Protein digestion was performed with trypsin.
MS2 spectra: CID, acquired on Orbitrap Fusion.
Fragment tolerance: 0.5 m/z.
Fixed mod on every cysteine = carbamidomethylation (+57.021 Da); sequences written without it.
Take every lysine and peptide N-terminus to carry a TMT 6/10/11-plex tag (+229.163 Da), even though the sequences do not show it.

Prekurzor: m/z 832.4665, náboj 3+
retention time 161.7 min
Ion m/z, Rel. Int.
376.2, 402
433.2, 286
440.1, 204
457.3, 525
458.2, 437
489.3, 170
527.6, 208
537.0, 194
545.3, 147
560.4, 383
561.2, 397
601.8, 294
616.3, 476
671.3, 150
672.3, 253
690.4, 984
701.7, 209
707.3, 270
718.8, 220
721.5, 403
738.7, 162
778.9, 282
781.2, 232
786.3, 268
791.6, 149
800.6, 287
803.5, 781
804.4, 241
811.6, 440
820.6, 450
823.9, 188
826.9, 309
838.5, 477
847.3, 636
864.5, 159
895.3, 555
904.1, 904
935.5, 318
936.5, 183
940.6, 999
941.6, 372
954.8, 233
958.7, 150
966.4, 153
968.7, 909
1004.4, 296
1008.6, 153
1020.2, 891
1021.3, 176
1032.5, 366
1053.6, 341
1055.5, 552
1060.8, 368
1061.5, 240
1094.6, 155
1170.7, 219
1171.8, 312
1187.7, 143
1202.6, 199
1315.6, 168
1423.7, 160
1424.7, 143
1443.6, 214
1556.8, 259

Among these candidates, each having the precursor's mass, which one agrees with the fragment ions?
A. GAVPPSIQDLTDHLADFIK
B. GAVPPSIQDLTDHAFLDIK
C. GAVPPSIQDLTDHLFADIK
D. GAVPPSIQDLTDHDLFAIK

Answer: D, GAVPPSIQDLTDHDLFAIK.

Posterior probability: 0.99
Ions assigned:
m/z 376.2: y1+
m/z 457.3: b3+
m/z 489.3: y2+
m/z 537.0: y7++
m/z 560.4: y3+
m/z 690.4: y4-NH3+
m/z 701.7: y10++
m/z 707.3: y4+
m/z 781.2: b13++
m/z 803.5: y5-NH3+
m/z 804.4: y5-NH3+ M+1
m/z 820.6: y5+
m/z 838.5: b14++
m/z 895.3: b15++
m/z 935.5: y6+
m/z 936.5: y6+ M+1
m/z 968.7: b16++
m/z 1004.4: b17++
m/z 1020.2: y16++
m/z 1055.5: y7-NH3+
m/z 1060.8: b18++
m/z 1094.6: b9+
m/z 1170.7: y8-NH3+
m/z 1187.7: y8+
m/z 1423.7: b12+
m/z 1424.7: b12+ M+1